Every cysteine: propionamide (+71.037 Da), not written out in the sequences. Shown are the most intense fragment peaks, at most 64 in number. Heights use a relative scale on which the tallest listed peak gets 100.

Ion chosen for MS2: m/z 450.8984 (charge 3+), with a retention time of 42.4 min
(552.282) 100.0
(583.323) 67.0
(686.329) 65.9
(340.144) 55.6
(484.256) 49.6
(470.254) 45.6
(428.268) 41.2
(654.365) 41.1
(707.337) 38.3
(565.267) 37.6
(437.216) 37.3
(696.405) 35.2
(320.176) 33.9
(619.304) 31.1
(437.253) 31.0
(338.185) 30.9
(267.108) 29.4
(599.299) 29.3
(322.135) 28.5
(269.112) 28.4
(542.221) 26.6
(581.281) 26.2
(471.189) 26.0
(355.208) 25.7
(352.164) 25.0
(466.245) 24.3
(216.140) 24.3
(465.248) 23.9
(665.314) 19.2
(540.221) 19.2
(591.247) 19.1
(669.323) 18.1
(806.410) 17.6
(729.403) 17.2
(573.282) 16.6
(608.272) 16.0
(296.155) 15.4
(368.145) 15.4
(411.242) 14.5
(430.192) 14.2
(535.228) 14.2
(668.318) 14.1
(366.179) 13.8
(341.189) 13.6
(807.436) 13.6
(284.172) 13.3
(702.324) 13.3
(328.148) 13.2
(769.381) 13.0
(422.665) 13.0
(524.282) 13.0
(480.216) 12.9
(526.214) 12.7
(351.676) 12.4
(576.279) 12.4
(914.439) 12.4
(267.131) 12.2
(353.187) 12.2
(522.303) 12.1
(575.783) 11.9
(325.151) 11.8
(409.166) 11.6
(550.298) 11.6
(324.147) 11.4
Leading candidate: SLHVDISEWHK
Certainty: 0.99
Also possible: none in contention
Modifications: none
Precursor mass error: +0.4 ppm
Source protein: Dihydropyrimidinase-related protein 2 (DPYSL2, Q16555)
Organism: Homo sapiens
Precursor neutral mass: 1349.673 Da
Order not fixed by the main ion series: S1-L2, H10-K11
Identified fragments:
(552.282) 100.0 b5+
(583.323) 67.0 unassigned
(686.329) 65.9 y5+
(340.144) 55.6 unassigned
(484.256) 49.6 unassigned
(470.254) 45.6 y3+
(428.268) 41.2 unassigned
(654.365) 41.1 unassigned
(707.337) 38.3 unassigned
(565.267) 37.6 unassigned
(437.216) 37.3 unassigned
(696.405) 35.2 unassigned
(320.176) 33.9 b3-H2O+
(619.304) 31.1 unassigned
(437.253) 31.0 b4+
(338.185) 30.9 b3+
(267.108) 29.4 unassigned
(599.299) 29.3 y4+
(322.135) 28.5 unassigned
(269.112) 28.4 unassigned
(542.221) 26.6 unassigned
(581.281) 26.2 y4-H2O+
(471.189) 26.0 unassigned
(355.208) 25.7 unassigned
(352.164) 25.0 internal-HVD
(466.245) 24.3 unassigned
(216.140) 24.3 unassigned
(465.248) 23.9 internal-LHVD
(665.314) 19.2 unassigned
(540.221) 19.2 internal-SEWH
(591.247) 19.1 unassigned
(669.323) 18.1 unassigned
(806.410) 17.6 unassigned
(729.403) 17.2 unassigned
(573.282) 16.6 unassigned
(608.272) 16.0 unassigned
(296.155) 15.4 unassigned
(368.145) 15.4 unassigned
(411.242) 14.5 unassigned
(430.192) 14.2 unassigned
(535.228) 14.2 unassigned
(668.318) 14.1 y5-H2O+
(366.179) 13.8 unassigned
(341.189) 13.6 unassigned
(807.436) 13.6 unassigned
(284.172) 13.3 y2+
(702.324) 13.3 unassigned
(328.148) 13.2 unassigned
(769.381) 13.0 unassigned
(422.665) 13.0 unassigned
(524.282) 13.0 a5+
(480.216) 12.9 unassigned
(526.214) 12.7 unassigned
(351.676) 12.4 unassigned
(576.279) 12.4 unassigned
(914.439) 12.4 y7+
(267.131) 12.2 unassigned
(353.187) 12.2 unassigned
(522.303) 12.1 unassigned
(575.783) 11.9 y9++
(325.151) 11.8 unassigned
(409.166) 11.6 unassigned
(550.298) 11.6 unassigned
(324.147) 11.4 unassigned

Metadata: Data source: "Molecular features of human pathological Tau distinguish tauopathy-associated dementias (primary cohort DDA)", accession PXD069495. Species: Homo sapiens. Cleaved with trypsin. Instrument used: timsTOF Pro.